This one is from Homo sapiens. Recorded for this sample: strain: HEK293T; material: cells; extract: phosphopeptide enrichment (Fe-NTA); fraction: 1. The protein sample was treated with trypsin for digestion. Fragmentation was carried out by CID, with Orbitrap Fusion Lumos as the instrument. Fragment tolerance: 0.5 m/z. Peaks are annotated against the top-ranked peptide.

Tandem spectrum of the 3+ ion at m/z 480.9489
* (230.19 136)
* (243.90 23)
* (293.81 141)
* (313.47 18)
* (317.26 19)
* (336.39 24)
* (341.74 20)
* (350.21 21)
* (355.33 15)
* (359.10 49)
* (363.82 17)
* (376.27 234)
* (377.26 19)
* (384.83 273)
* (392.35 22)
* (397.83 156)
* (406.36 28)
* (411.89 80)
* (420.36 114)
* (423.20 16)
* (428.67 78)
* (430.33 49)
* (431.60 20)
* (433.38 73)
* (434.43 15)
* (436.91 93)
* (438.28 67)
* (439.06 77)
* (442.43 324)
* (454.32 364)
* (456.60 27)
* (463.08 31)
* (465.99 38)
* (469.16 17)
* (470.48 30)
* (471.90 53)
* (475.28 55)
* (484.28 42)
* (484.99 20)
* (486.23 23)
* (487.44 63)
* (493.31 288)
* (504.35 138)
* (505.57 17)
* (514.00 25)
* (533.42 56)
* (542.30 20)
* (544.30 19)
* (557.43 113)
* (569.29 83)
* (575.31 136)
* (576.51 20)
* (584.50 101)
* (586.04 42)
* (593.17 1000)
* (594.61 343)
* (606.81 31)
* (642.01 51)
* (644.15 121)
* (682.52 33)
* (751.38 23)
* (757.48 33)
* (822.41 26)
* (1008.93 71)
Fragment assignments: 293.81 [b3++], 350.21 [b4++], 376.27 [y1], 377.26 [y1 iso1], 384.83 [b5-H3PO4++], 420.36 [b6-H3PO4++], 430.33 [b2], 484.28 [b7-H3PO4++], 504.35 [y2], 514.00 [y7-H3PO4++], 533.42 [b7++], 557.43 [y3-H2O], 569.29 [b3-NH3], 575.31 [y3], 757.48 [y5-H3PO4]
Best candidate: (+229.16)-SLRLS(+79.97)AQK(+229.16), probability 99%
Chemical formula: C54[13C]8H112N15[15N]2O19P
Calculated mass: 1439.8267 Da
Error: -1.3 ppm
Matched intensity: 26%
Protein match: Targeting protein for Xklp2 (TPX2, Q9ULW0)
Protein positions: 121-128
Species: Homo sapiens
Precursor neutral mass: 1439.825 Da
Order not shown by the fragments: S1-L2